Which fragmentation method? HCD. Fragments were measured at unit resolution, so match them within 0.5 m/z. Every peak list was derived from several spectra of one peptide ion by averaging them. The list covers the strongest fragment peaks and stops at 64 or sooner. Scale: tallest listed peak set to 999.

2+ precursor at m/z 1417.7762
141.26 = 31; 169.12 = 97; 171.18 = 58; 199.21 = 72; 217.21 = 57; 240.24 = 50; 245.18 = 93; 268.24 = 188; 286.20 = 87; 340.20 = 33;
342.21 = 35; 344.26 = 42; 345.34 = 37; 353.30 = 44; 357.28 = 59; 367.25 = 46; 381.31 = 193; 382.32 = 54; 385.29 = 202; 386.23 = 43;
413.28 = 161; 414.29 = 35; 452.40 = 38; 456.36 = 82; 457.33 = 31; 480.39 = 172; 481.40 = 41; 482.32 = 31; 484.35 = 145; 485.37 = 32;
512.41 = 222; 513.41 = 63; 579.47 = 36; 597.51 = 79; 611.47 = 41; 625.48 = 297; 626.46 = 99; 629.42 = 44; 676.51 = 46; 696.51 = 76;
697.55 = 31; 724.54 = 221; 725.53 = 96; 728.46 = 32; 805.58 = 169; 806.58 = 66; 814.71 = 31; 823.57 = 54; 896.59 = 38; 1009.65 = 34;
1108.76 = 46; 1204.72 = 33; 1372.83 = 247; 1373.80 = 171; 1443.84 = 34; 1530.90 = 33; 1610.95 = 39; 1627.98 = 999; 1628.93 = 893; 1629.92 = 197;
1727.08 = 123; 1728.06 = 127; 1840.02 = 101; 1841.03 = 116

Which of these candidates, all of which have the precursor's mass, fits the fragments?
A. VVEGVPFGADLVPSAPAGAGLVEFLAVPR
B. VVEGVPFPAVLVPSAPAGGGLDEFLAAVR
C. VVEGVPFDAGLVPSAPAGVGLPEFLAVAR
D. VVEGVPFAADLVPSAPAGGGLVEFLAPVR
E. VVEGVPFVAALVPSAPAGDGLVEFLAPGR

B, VVEGVPFPAVLVPSAPAGGGLDEFLAAVR.

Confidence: almost certain
Peak assignments:
171.18: a2
199.21: b2
345.34: y3
357.28: a4
367.25: b4-H2O
385.29: b4
386.23: b4 iso1
456.36: a5
484.35: b5
485.37: b5 iso1
512.41: y5-NH3
513.41: y5-NH3 iso1
676.51: y6
728.46: b7
805.58: y7
806.58: y7 iso1
814.71: y17^2
896.59: b9
1108.76: b11
1204.72: y12
1372.83: y14
1373.80: y14 iso1
1443.84: y15
1530.90: y16
1610.95: y17-NH3
1627.98: y17
1628.93: y17 iso1
1727.08: y18 or b19-H2O
1840.02: y19
1841.03: y19 iso1